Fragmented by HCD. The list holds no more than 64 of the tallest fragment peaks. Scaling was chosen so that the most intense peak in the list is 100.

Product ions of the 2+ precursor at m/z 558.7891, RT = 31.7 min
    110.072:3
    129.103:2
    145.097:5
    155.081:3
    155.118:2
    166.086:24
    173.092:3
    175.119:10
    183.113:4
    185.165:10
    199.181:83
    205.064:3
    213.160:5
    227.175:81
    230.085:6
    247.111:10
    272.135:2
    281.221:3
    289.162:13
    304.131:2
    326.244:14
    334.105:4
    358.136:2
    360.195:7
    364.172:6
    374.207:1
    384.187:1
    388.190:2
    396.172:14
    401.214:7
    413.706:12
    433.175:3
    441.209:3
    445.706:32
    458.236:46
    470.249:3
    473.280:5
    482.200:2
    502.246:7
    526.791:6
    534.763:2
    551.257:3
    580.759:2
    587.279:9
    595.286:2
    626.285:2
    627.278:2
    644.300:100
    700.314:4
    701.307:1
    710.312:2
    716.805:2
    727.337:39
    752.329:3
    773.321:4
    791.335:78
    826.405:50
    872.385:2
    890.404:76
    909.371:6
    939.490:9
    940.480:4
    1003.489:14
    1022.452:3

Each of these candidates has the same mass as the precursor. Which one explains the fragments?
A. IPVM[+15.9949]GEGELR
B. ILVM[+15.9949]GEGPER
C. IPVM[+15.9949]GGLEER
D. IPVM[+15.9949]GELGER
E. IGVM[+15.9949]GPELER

(B)

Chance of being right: 99%
What each peak is:
mz,ion
155.081,internal-GP
175.119,y1+
185.165,internal-LV-CO
199.181,a2+
205.064,internal-M[+15.9949]G
213.160,internal-LV
227.175,b2+
247.111,internal-VM[+15.9949]
304.131,internal-VM[+15.9949]G
326.244,b3+
334.105,internal-M[+15.9949]GE
360.195,internal-LVM[+15.9949]
364.172,y7-CH4SO++
384.187,y3-NH3+
396.172,y7++
401.214,y3+
413.706,y8-CH4SO++
433.175,internal-VM[+15.9949]GE
441.209,y4-NH3+
445.706,y8++
458.236,y4+
470.249,y9-CH4SO++
473.280,b4+
502.246,y9++
526.791,parent-CH4SO++
587.279,y5+
626.285,y6-H2O+
627.278,y6-NH3+
644.300,y6+
727.337,y7-CH4SO+
773.321,y7-H2O+
791.335,y7+
826.405,y8-CH4SO+
872.385,y8-H2O+
890.404,y8+
939.490,y9-CH4SO+
1003.489,y9+